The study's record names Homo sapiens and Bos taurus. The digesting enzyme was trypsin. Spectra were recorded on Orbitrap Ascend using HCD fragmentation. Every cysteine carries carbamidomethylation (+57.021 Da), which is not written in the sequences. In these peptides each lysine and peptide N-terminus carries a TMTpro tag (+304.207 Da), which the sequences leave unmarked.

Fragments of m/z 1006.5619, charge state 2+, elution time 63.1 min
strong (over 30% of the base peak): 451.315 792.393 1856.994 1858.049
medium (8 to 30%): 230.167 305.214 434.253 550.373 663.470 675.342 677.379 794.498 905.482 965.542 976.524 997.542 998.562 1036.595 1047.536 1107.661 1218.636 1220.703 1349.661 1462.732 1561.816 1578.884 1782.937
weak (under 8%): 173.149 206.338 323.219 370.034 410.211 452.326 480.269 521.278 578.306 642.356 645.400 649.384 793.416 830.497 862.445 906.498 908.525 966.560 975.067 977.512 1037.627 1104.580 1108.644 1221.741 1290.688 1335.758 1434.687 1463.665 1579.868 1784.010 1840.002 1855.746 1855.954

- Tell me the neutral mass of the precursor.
  (m/z − 1.00728) × 2 = 2011.109 Da.

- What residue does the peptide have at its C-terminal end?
  K, that is, lysine.

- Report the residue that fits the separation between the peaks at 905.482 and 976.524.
  The peaks are 71.042 apart, matching alanine (A) with residue mass 71.037.

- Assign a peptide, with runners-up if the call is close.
  ESGVDIAAGNMLVK
Certainty: almost certain

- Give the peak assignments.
  451.315: y1, 792.393: b5, 976.524: b7, 1561.816: b13, 434.253: b1, 905.482: b6, 997.542: precursor-H2O(2+), 1107.661: y8, 1036.595: y7, 1462.732: b12, 305.214: tag ion, 677.379: b4, 663.470: y3, 1349.661: b11, 1578.884: y13, 794.498: y4, 1218.636: b10, 1335.758: y10, 521.278: b2, 649.384: a4, 1104.580: b9, 578.306: b3

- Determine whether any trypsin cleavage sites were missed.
  No missed sites.

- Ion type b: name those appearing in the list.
  b1, b2, b3, b4, b5, b6, b7, b9, b10, b11, b12 and b13.

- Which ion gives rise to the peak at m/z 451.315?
  You are looking at y1 at m/z 451.315, which corresponds to the last residue (K), charge 1+.